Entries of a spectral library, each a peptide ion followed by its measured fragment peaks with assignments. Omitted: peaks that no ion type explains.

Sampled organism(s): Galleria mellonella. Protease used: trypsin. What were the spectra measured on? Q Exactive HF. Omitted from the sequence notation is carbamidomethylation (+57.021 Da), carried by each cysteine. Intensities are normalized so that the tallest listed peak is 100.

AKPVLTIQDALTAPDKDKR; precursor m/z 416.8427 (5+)
{200.140, 13} b2, {213.087, 7} int. PD, {215.140, 12} int. LT, {244.094, 16} int. QD, {303.215, 100} y2, {310.214, 14} int. PVL
{315.132, 8} int. QDA, {370.708, 8} y6-18^2, {379.235, 15} b4-17, {379.712, 96} y6^2, {396.262, 14} b4, {415.231, 28} y7^2
{456.211, 20} int. PDKD, {465.755, 35} y8^2, {492.322, 8} b5-17, {509.346, 7} b5, {522.298, 16} y9^2, {546.338, 23} y4
{592.387, 8} b6-18, {610.399, 12} b6, {615.333, 12} y11^2, {661.363, 29} y5, {670.847, 9} y12-17^2, {679.355, 7} y12^2
{758.416, 67} y6, {829.452, 13} y7, {930.501, 17} y8, {966.561, 7} b9
Confidence in the match: confident

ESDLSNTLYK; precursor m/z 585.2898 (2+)
{201.124, 20} int. LS, {202.083, 8} int. SN, {203.066, 5} int. SD, {216.099, 7} int. NT, {217.083, 6} b2, {229.119, 6} int. DL
{285.119, 17} int. SNT-18, {292.166, 6} y2-18, {303.131, 21} int. SNT, {310.177, 52} y2, {314.099, 19} b3-18, {329.183, 5} int. NTL
{332.110, 8} b3, {416.216, 10} int. LSNT, {423.262, 16} y3, {427.185, 6} b4-18, {514.216, 6} b5-18, {524.309, 15} y4
{638.353, 20} y5, {707.375, 6} y6-18, {725.384, 100} y6, {838.469, 19} y7, {953.498, 18} y8, {1040.530, 7} y9
Confidence in the match: confident

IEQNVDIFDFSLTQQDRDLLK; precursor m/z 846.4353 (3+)
{201.124, 35} int. SL, {215.139, 68} a2, {229.118, 28} int. DI, {243.110, 30} int. QN, {243.135, 50} b2, {260.198, 22} y2
{644.408, 37} y5, {732.396, 43} y12^2, {863.450, 88} y14^2, {919.989, 42} y15^2, {977.499, 100} y16^2, {1015.546, 25} y8
{1027.039, 34} y17^2, {1084.061, 23} y18^2, {1084.556, 43} y18^2+i, {1116.601, 50} y9, {1139.581, 27} y19-17^2, {1316.713, 35} y11
{1463.782, 42} y12, {1578.815, 33} y13, {1579.807, 49} y13+i, {1725.859, 39} y14
Confidence in the match: confident

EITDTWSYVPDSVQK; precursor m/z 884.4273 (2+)
{215.140, 32} a2, {217.083, 16} int. TD, {225.124, 5} b2-18, {243.134, 8} b2, {257.162, 9} y2-18, {258.145, 11} y2-17
{275.171, 9} y2, {300.120, 17} int. PDS, {318.130, 13} int. TDT, {326.173, 9} b3-18, {374.241, 5} y3, {399.188, 7} int. VPDS
{461.273, 18} y4, {527.249, 10} int. PDSVQ, {542.248, 17} b5-18, {560.259, 5} b5, {655.344, 6} y6-18, {656.333, 5} y6-17
{673.353, 100} y6, {772.422, 23} y7, {935.486, 15} y8, {1022.517, 30} y9, {1208.595, 13} y10, {1209.598, 13} y10+i
Confidence in the match: confident

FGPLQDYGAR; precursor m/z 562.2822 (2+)
{205.098, 4} b2, {211.144, 10} int. PL, {242.151, 4} int. LQ, {268.166, 4} int. GPL, {302.151, 7} b3, {303.180, 8} y3
{339.203, 5} int. PLQ, {454.232, 3} int. PLQD, {460.236, 21} y8^2, {466.242, 50} y4, {488.751, 6} y9^2, {581.269, 37} y5
{691.317, 5} y6-18, {692.303, 18} y6-17, {709.327, 100} y6, {822.411, 37} y7, {919.466, 18} y8, {976.489, 16} y9
Confidence in the match: confident

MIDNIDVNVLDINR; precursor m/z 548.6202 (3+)
{201.124, 14} int. ID-28, {214.119, 6} int. VN, {217.138, 29} a2, {228.135, 5} int. NI, {229.117, 8} int. ID, {230.078, 12} int. DN
{245.133, 8} b2, {272.136, 15} y2-17, {289.164, 8} y2, {329.146, 4} int. DVN, {343.163, 16} int. IDN, {360.160, 7} b3
{385.220, 5} y3-17, {402.247, 59} y3, {458.188, 13} int. DNID, {474.202, 17} b4, {500.249, 6} y4-17, {517.274, 98} y4
{559.296, 8} a5, {570.263, 6} b5-17, {587.288, 14} b5, {630.358, 100} y5, {685.289, 5} b6-17, {702.314, 22} b6
{729.426, 19} y6, {801.386, 9} b7, {826.444, 6} y7-17, {843.468, 17} y7, {915.424, 7} b8, {1040.538, 4} y9-17
{1057.578, 7} y9
Confidence in the match: confident